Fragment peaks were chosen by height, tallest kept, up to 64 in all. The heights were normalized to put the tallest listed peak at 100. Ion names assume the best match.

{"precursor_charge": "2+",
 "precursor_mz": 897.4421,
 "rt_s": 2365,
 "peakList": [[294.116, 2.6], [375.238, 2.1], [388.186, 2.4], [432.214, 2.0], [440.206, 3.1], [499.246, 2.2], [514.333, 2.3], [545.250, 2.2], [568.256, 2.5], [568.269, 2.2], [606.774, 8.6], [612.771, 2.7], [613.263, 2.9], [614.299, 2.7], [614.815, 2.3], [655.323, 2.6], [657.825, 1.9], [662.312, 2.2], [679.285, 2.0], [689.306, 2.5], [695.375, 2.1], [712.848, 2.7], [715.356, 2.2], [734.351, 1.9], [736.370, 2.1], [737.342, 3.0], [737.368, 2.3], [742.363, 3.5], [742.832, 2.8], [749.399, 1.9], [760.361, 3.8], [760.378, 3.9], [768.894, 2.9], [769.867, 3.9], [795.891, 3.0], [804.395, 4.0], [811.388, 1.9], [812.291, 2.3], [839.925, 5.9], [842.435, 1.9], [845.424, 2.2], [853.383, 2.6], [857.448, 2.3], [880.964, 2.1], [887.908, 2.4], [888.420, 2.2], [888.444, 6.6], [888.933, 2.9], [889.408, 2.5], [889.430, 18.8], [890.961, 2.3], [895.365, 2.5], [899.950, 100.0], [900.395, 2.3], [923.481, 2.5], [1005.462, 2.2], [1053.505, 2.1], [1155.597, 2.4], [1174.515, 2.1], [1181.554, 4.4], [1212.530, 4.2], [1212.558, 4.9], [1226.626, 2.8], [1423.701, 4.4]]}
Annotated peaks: y4 568.256, y7 923.481, y9 1181.554, y10++ 655.323, y11 1423.701, y12++ 768.894, y14++ 839.925, b7 742.363, b11 1226.626, y5-H2O 679.285, y12-NH3++ 760.378, y13-NH3++ 795.891, prec-H2O++ 888.444, prec-NH3++ 888.933
Match: DAALNKEELLEYEEK (0.99)
PTMs: none | Chemical formula: C78H124N18O30 | Calculated monoisotopic mass: 1792.8731 Da | Error: -1.9 ppm | Bonds covered: 8 of 14 | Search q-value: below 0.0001 | Source protein: Ubiquitin carboxyl-terminal hydrolase 5 (USP5, P45974) | Residues: 494-508 | Specificity: one end was not made by the enzyme

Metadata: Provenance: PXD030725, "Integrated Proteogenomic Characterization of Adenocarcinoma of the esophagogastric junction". Organism(s): Homo sapiens. Tissue ground under liquid nitrogen, lysed, TCA precipitated, trypsin digested; phosphopeptides enriched by IMAC; nanoElute reversed-phase gradient, timsTOF Pro in PASEF mode. The sample: material: esophagogastric junction tissue. The enzyme used for digestion was trypsin.